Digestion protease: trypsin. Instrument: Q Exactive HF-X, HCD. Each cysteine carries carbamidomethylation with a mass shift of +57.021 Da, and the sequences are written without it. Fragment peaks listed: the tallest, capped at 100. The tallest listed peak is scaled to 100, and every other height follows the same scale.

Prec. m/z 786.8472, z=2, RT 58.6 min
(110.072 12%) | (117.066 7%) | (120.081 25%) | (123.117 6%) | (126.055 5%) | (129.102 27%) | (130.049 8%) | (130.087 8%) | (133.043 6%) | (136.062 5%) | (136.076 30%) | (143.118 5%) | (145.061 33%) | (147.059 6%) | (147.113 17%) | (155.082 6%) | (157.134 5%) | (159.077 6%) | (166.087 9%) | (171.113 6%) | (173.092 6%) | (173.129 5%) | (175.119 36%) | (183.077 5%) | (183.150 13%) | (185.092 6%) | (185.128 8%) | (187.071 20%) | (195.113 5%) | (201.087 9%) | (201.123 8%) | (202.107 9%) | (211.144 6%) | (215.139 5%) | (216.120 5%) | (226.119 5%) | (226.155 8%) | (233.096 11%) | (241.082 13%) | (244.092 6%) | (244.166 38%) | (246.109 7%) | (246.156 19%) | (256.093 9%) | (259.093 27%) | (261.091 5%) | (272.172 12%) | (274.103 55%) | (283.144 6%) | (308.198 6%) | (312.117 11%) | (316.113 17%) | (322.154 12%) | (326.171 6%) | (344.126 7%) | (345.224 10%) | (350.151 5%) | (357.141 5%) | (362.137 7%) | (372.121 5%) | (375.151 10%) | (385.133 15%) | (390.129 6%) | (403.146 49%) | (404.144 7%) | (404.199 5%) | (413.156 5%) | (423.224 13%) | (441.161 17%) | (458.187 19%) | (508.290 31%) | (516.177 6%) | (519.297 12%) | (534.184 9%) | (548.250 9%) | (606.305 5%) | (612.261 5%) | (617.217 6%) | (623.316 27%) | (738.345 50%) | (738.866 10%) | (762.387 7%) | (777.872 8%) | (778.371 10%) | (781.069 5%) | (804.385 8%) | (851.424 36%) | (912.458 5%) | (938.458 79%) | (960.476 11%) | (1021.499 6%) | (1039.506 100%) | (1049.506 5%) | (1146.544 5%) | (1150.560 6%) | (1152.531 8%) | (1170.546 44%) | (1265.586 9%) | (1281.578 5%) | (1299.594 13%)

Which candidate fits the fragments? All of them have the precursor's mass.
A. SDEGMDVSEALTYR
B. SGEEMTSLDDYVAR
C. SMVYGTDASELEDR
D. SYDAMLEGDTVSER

Answer: B

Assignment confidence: firm
Identified fragments:
a2: 117.066
imm Y: 136.076
int VA-CO: 143.118
b2: 145.061
int GE-CO: 159.077
int VA: 171.113
int SL-CO: 173.129
y1: 175.119
int GE: 187.071
int SL: 201.123
int MT: 233.096
int EE-H2O: 241.082
a3: 246.109
y2: 246.156
b3-H2O: 256.093
int EE: 259.093
int EM: 261.091
b3: 274.103
int GEE: 316.113
int EMT-H2O: 344.126
y3: 345.224
int EMT: 362.137
a4: 375.151
b4-H2O: 385.133
b4: 403.146
y4: 508.290
b5-H2O: 516.177
b5: 534.184
b6-H2O: 617.217
y5: 623.316
y6: 738.345
y7: 851.424
y8: 938.458
y9-H2O: 1021.499
y9: 1039.506
y10-H2O: 1152.531
y10: 1170.546
y11-H2O: 1281.578
y11: 1299.594